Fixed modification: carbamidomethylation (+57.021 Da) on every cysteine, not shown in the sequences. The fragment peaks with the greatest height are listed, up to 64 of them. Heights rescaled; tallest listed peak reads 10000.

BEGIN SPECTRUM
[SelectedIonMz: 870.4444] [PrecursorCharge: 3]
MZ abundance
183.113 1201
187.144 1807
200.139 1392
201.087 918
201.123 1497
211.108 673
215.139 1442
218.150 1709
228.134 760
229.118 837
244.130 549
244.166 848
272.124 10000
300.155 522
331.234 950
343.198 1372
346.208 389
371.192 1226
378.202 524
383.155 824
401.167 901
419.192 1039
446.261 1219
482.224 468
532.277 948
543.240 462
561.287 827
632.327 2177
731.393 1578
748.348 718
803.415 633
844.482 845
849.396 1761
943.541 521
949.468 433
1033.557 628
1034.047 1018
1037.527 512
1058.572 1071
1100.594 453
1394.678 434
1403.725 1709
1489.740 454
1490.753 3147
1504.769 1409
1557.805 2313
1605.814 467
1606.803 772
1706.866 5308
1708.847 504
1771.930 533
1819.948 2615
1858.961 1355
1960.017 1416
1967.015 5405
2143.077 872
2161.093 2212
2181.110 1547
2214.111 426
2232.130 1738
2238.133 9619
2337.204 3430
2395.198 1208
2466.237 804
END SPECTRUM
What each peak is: 187.14 = IT-CO internal, 200.14 = y2-H2O, 201.09 = AE internal, 201.12 = y2-NH3, 211.11 = EV-H2O internal, 215.14 = IT internal, 218.15 = y2, 229.12 = EV internal, 244.13 = a3, 272.12 = b3, 300.16 = AEV internal, 331.23 = y3, 343.20 = a4, 371.19 = b4, 401.17 = EVGD internal, 419.19 = GDVF internal, 446.26 = y4, 543.24 = b6, 561.29 = y5, 632.33 = y6, 731.39 = y7, 803.42 = y15²⁺, 844.48 = y8, 943.54 = y9, 1058.57 = y10, 1403.73 = y13, 1504.77 = y14, 1605.81 = y15, 1706.87 = y16, 1819.95 = y17, 1967.02 = y18, 2181.11 = y20, 2238.13 = y21, 2337.20 = y22, 2466.24 = y23
Proposed sequence: AAEVGDVFITTTGCKDVIVADDIAK via the M+1 peak, 90%
PTMs: only the fixed ones
Monoisotopic mass: 2607.3102 Da
Backbone bonds with an ion: 20 of 24
Neutral mass: 2608.311 Da (M+1 peak)
Order taken from the database: G13-K15, A24-K25

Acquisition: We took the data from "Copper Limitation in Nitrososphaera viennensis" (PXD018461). The sample was prepared from Nitrososphaera viennensis EN76. Conditions of this sample: strain: EN76; material: cells; treatment: copper limitation (TETA chelator); time: 13 days; extract: TRIzol protein extract. The protease here was trypsin. Acquisition instrument: Q Exactive Plus. Peaks come from MaxQuant's processed lists, in which most multiply charged fragments are given as 1+.